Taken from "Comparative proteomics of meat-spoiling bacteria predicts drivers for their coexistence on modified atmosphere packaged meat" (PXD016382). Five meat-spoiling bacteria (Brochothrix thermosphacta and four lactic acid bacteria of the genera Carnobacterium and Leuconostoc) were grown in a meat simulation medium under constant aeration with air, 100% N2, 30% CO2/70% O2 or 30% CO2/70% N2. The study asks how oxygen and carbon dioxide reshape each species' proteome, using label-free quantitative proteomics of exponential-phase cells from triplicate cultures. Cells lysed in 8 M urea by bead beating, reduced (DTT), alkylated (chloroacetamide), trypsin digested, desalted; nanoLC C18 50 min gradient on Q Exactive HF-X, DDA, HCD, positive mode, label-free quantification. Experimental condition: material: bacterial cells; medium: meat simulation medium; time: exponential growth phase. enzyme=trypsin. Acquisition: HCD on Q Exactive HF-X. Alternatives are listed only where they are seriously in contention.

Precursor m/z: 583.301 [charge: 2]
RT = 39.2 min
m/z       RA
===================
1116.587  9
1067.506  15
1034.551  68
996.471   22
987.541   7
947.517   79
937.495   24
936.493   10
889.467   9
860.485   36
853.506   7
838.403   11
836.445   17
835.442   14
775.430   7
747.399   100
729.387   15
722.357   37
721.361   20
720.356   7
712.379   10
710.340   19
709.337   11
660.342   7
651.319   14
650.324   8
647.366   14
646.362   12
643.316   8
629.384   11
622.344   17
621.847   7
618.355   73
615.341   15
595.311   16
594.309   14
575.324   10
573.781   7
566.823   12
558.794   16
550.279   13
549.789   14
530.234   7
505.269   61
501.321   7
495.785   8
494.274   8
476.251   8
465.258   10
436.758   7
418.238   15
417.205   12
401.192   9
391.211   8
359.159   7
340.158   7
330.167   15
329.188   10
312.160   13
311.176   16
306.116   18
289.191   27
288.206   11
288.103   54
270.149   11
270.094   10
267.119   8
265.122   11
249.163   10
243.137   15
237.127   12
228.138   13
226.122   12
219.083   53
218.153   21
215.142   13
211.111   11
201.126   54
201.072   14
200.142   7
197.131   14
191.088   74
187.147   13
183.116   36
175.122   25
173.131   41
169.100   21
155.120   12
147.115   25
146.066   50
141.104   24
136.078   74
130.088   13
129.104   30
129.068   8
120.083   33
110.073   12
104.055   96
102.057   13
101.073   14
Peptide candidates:
* MSSLEISEAAK (very high, 99%)
Modified residues: none
Theoretical neutral mass: 1164.5696 Da
Intensity explained: 49%
Cleavages seen: 10 of 10
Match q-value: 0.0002
Measured neutral mass: 1164.587 Da
Marked peaks:
mz,ion
102.06,immonium E
104.06,immonium M
129.10,y1-H2O
130.09,y1-NH3
147.12,y1
191.09,a2
200.14,y2-H2O
201.07,b2-H2O
201.13,y2-NH3
215.14,int. LE-CO
218.15,y2
219.08,b2
243.14,int. LE
288.10,b3-H2O
289.19,y3
306.12,b3
359.16,int. SEAA
401.19,b4-H2O
417.21,int. SSLE
418.24,y4
465.26,y9-H2O++
505.27,y5
530.23,b5-H2O
618.36,y6
643.32,b6-H2O
729.39,y7-H2O
747.40,y7
860.49,y8
947.52,y9
1034.55,y10
Apparently also in the isolation window: EVEYIEDDKQNVIR (3+, m/z 583.97): y1 175.12, y2 288.21, y4 501.32, y5 629.38, y8 987.54, y9 1116.59